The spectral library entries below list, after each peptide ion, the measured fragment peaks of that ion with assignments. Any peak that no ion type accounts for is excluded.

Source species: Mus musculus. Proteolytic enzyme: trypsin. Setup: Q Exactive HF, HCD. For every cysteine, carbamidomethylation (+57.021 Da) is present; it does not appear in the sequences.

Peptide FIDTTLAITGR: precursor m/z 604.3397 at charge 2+
120.081(100) immonium F
158.093(8) y1-NH3
175.119(34) y1
233.165(58) a2
316.162(7) y3-NH3
333.188(6) y3
446.272(11) y4
517.310(22) y5
630.394(21) y6
731.441(11) y7
832.490(19) y8
947.517(59) y9
Estimated probability: 99%

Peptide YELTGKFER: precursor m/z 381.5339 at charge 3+
120.081(22) immonium F
136.076(100) immonium Y
158.093(4) y1-NH3
175.119(22) y1
186.124(8) int. GK
187.144(4) int. LT-CO
197.129(11) int. LT-H2O
215.139(20) int. LT
225.124(3) int. EL-H2O
243.134(3) int. EL
265.119(14) a2
277.119(2) int. FE
287.172(3) int. TGK
293.114(4) b2
304.162(6) y2
318.677(4) y5^2
369.201(7) y6^2
434.240(3) int. TGKF
451.230(30) y3
579.326(6) y4
636.347(25) y5
737.396(24) y6
Estimated probability: 99%